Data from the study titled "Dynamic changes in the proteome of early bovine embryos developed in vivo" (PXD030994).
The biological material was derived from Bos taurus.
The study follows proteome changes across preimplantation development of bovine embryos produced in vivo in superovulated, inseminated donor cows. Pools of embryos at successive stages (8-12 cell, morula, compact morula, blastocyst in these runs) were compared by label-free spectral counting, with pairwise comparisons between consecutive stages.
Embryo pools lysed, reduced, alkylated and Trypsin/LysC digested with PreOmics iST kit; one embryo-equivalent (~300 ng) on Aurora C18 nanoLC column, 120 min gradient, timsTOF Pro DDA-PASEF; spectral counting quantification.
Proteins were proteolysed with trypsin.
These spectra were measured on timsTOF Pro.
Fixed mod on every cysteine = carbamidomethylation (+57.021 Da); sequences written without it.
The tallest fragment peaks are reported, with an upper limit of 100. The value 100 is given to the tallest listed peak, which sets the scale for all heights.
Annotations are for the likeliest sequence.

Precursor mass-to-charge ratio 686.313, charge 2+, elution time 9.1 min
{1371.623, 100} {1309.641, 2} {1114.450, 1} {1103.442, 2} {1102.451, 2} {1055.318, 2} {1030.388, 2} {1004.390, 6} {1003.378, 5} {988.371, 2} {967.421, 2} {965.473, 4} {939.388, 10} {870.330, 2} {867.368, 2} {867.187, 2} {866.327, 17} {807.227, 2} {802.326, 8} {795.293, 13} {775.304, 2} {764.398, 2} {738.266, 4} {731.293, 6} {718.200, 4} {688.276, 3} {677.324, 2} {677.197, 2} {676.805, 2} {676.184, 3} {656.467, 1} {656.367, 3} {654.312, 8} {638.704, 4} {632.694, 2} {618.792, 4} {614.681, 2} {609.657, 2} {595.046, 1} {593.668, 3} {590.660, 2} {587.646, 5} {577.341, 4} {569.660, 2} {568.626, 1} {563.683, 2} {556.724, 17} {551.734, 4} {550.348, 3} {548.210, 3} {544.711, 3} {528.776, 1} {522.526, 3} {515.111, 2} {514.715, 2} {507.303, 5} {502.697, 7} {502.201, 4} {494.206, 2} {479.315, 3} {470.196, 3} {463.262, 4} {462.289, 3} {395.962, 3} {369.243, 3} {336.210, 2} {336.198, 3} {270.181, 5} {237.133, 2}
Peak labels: 494.21 y4, 738.27 y6 +ED, 795.29 y7 +G, 866.33 y8 +A, 1003.38 y9 +H, 502.20 y9^2, 1102.45 y10 +V, 551.73 y10^2, 270.18 b3 +AVV, 369.24 b4 +V, 577.34 b6 +HA, 731.29 y7-CH4SO, 802.33 y8-CH4SO, 939.39 y9-CH4SO, 470.20 y9-CH4SO^2, 677.32 parent-H2O^2, 1371.62 parent
Sequences that fit: {"AVVVHAGEDDM[+15.9949]GR": "very strong"}
Calculated monoisotopic mass: 1370.6249 Da; Share of listed intensity explained: 55%; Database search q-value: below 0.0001; Protein: Superoxide dismutase [Cu-Zn] (SOD3, A0AAA9TFG3); Protein's organism: Bos taurus; Order not fixed by the main ion series: A1-V3, E8-D9, D10-R13